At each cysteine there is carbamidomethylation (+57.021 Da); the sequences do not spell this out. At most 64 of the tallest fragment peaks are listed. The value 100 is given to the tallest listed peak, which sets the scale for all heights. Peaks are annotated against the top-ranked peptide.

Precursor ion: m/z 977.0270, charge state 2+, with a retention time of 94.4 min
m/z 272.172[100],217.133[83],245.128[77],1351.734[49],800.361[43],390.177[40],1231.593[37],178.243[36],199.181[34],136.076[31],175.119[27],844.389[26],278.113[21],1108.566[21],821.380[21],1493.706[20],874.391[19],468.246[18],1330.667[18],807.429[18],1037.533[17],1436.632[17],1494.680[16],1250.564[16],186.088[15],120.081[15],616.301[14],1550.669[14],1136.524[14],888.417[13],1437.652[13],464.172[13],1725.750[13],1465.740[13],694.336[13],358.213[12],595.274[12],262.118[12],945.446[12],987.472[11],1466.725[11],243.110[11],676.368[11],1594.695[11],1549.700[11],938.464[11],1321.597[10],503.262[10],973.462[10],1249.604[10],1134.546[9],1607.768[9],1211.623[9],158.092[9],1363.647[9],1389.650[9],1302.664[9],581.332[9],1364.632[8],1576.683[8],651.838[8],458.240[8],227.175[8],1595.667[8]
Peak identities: no ion series assigned
Best candidate: no peptide assigned

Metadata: The sample material stems from Moorella thermoacetica ATCC 39073. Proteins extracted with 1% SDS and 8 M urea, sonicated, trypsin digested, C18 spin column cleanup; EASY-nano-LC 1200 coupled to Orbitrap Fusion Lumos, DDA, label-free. Digestion enzyme: trypsin. Run on Orbitrap Fusion Lumos, fragmented with HCD.